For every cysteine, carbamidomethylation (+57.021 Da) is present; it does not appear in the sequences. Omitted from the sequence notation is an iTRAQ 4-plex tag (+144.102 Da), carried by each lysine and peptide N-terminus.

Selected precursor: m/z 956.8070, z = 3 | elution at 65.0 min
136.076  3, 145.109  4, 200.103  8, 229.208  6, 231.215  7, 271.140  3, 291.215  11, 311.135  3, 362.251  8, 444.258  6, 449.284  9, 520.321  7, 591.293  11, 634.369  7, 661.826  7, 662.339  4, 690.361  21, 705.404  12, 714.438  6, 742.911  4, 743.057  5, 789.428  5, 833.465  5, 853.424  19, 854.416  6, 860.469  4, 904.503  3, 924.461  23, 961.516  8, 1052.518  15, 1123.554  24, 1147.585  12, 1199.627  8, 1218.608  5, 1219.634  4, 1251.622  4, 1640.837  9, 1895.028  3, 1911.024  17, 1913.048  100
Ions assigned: 136.076: immonium Y, 145.109: cleaved tag, 200.103: internal AQ, 271.140: internal AQA, 291.215: y1, 362.251: y2, 444.258: b3, 449.284: y3, 520.321: y4, 591.293: b4, 634.369: y5, 690.361: b5, 705.404: y6, 789.428: b6-CH4SO, 833.465: y7, 853.424: b6, 860.469: b7-CH4SO, 904.503: y8, 924.461: b7, 961.516: y9, 1052.518: b8, 1123.554: b9, 1147.585: y11, 1218.608: y12, 1251.622: b10
Candidate sequences:
* LGEM(ox)VYAQAQAEAQAGEGAQANASAK: 0.99
PTMs: oxidation on M4; Formula: C114[13C]6H194N34[15N]2O43S; Theoretical neutral mass: 2867.3963 Da; Mass error: +1.0 ppm; Intensity explained: 56%; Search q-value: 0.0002; Protein match: Chaperone protein DnaK (dnaK, Q5F6W5); Protein's organism: Neisseria gonorrhoeae

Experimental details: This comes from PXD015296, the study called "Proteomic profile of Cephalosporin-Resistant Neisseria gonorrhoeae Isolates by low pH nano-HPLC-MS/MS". The biological material was derived from Neisseria gonorrhoeae. Sample details: material: cells; medium: GC agar; time: 20 h growth; extract: whole-cell lysate, tryptic peptides; itraq channels: reference strain ATCC 49226 (114) and three cephalosporin-resistant clinical isolates (115, 116, 117). Proteolytic enzyme: trypsin. Spectrometer: Q Exactive.